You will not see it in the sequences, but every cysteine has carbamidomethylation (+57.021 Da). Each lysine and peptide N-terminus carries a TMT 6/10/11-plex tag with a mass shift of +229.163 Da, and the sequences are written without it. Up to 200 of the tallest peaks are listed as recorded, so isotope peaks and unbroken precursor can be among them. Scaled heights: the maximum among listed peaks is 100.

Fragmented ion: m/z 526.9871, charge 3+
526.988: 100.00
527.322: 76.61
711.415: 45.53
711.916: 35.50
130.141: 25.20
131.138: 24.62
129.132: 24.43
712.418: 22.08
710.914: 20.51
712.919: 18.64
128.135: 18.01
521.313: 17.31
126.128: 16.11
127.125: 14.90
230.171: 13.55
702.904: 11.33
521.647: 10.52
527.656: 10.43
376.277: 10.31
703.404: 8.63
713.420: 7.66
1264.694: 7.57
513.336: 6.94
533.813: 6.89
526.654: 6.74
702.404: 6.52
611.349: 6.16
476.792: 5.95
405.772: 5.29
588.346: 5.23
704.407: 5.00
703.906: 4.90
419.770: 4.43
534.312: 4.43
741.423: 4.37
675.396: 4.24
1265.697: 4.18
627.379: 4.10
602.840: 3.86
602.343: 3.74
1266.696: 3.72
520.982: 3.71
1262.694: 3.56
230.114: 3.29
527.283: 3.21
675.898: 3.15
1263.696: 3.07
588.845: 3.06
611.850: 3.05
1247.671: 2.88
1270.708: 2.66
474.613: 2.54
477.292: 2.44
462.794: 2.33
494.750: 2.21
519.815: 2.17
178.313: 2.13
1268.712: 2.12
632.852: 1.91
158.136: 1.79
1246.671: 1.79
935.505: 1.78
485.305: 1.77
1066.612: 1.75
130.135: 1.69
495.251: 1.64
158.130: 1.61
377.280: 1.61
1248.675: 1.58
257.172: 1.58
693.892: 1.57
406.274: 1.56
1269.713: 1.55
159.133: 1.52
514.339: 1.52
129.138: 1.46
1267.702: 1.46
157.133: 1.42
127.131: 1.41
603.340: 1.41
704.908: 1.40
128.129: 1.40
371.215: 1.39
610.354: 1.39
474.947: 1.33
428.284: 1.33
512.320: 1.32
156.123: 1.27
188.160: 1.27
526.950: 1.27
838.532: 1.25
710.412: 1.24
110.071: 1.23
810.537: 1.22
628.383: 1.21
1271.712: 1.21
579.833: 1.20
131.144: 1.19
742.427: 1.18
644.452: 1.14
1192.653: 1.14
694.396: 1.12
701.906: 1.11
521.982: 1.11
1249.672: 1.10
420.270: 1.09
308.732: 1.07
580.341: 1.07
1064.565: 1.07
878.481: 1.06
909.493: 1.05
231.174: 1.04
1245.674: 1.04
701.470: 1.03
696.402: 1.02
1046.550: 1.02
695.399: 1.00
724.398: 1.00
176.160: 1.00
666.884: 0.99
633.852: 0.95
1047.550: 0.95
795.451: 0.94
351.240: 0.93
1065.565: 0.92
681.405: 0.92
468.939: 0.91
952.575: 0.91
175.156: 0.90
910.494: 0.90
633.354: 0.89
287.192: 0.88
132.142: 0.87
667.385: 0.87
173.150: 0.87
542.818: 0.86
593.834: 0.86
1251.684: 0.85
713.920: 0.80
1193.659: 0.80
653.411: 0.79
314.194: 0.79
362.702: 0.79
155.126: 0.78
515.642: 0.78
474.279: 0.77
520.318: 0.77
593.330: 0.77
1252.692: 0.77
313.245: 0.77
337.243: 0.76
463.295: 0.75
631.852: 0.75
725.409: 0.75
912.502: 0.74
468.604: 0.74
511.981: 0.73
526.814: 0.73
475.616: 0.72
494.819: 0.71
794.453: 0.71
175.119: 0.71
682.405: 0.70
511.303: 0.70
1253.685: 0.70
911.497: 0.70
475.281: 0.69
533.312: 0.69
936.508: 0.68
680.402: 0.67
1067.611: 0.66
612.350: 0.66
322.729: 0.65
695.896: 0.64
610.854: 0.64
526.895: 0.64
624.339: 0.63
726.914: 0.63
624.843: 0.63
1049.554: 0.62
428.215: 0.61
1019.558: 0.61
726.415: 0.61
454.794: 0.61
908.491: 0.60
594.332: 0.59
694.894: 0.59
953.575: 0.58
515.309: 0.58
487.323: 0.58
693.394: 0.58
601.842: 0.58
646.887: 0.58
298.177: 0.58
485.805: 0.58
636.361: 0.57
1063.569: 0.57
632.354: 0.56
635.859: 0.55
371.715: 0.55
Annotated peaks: 376.277 y_1+, 513.336 y_2+, 257.172 y_2++, 627.379 y_3+, 314.194 y_3++, 741.423 y_4+, 371.215 y_4++, 878.481 y_5+, 935.505 y_6+, 646.887 y_7++, 287.192 b_1+, 644.452 b_2+, 322.729 b_2++, 701.470 b_3+, 351.240 b_3++, 838.532 b_4+, 419.770 b_4++, 952.575 b_5+, 476.792 b_5++, 1066.612 b_6+, 533.813 b_6++, 602.343 b_7++, 610.354 y_3-NH3+, 724.398 y_4-NH3+, 362.702 y_4-NH3++, 593.834 b_7-NH3++, 810.537 a_4+, 520.982 precursor-H2O+++, 521.313 precursor-NH3+++, 526.988 precursor+++, 110.071 imm H, 230.171 cleaved tag, 126.128 reporter ion, 127.125 reporter ion, 127.131 reporter ion, 128.129 reporter ion, 128.135 reporter ion, 129.132 reporter ion, 129.138 reporter ion, 130.135 reporter ion, 130.141 reporter ion, 131.138 reporter ion, 131.144 reporter ion, 132.142 reporter ion iso1, 231.174 cleaved tag iso1, 371.715 y_4++ iso1, 377.280 y_1+ iso1, 420.270 b_4++ iso1, 477.292 b_5++ iso1, 514.339 y_2+ iso1, 521.647 precursor-NH3+++ iso1, 521.982 precursor-NH3+++ iso2, 527.322 precursor+++ iso1, 527.656 precursor+++ iso2, 534.312 b_6++ iso1, 594.332 b_7-NH3++ iso1, 602.840 b_7++ iso1, 603.340 b_7++ iso2, 628.383 y_3+ iso1, 742.427 y_4+ iso1, 936.508 y_6+ iso1, 953.575 b_5+ iso1, 1067.611 b_6+ iso1
Top hit: GKGHNNHK
How sure: confident, 99%
Monoisotopic mass: 1577.9359 Da; Explained intensity: 55%; Cleavages seen: 7 of 7

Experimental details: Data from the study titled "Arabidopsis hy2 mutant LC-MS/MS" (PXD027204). Organism(s): Arabidopsis thaliana. Digested with trypsin. Precursors were fragmented using HCD; instrument: Orbitrap Fusion Lumos.